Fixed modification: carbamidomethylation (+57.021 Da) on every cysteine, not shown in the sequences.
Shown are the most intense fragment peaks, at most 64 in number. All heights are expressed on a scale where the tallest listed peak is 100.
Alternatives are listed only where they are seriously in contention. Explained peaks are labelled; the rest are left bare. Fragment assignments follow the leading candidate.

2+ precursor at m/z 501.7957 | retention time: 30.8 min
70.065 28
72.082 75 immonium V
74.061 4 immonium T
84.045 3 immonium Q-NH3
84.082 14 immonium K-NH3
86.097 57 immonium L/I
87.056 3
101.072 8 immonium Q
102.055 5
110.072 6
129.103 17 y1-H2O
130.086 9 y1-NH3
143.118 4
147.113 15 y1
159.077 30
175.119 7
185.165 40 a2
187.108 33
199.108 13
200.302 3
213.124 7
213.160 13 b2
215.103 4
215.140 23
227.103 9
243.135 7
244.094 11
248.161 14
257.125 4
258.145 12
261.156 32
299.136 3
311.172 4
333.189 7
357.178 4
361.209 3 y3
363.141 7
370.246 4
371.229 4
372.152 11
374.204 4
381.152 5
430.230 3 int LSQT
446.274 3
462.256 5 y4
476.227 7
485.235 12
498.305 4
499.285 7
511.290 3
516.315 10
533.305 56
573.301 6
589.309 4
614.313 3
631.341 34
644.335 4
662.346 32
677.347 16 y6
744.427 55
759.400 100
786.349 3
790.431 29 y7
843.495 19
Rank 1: VILSQTVDK, 95%
Monoisotopic mass: 1001.5757 Da
Cleavages seen: 5 of 8
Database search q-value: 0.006
Order not fixed by the main ion series: V1-I2, S4-Q5, V7-D8
Apparently also in the isolation window: SAVLDQQIK/2 at m/z 501.29, with 159.077 b2, 258.145 b3, 371.229 b4, 516.315 y4, 614.313 b6, 631.341 y5, 744.427 y6, 843.495 y7

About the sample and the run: Sample details: organism: Treponema phagedenis; material: cell pellet. Proteins were digested with trypsin. Run on Q Exactive.